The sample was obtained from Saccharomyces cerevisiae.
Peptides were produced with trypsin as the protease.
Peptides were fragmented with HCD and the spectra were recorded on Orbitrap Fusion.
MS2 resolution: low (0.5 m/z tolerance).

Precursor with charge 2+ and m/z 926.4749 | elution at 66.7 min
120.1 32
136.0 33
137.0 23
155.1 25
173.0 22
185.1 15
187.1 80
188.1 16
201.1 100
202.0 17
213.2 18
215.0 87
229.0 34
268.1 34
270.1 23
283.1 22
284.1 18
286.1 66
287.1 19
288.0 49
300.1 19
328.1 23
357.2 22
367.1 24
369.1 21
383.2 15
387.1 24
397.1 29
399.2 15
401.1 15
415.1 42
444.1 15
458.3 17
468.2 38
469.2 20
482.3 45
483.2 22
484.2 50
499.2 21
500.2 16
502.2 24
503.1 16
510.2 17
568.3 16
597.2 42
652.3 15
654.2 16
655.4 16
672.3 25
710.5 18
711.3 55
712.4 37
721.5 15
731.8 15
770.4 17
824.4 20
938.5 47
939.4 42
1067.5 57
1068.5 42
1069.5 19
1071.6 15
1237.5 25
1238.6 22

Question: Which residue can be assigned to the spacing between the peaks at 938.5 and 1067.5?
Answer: The spacing of 129.0 matches glutamate (E), whose residue mass is 129.0.

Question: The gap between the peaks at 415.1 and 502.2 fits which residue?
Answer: The residue mass of serine (S) is 87.0, which matches the gap of 87.1.

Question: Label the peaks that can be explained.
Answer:
- y1, 155.1
- a2, 187.1
- b2, 215.0
- y2 or b3-H2O, 268.1
- b3, 286.1
- y3, 367.1
- a4, 387.1
- b4-H2O, 397.1
- b4, 415.1
- y4, 482.3
- b5-H2O, 484.2
- b5, 502.2
- y5, 597.2
- b7-H2O, 654.2
- b7, 672.3
- y6, 711.3
- y7, 824.4
- y8, 938.5
- y9, 1067.5
- y9 iso1, 1068.5
- y11 or b12-H2O, 1237.5

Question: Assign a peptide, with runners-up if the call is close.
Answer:
1. DVAESLGLENINDDVLK[+8.0142] (prob. 99%)

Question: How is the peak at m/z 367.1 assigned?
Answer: m/z 367.1 is y3: the last 3 residues (VLK), charge 1+.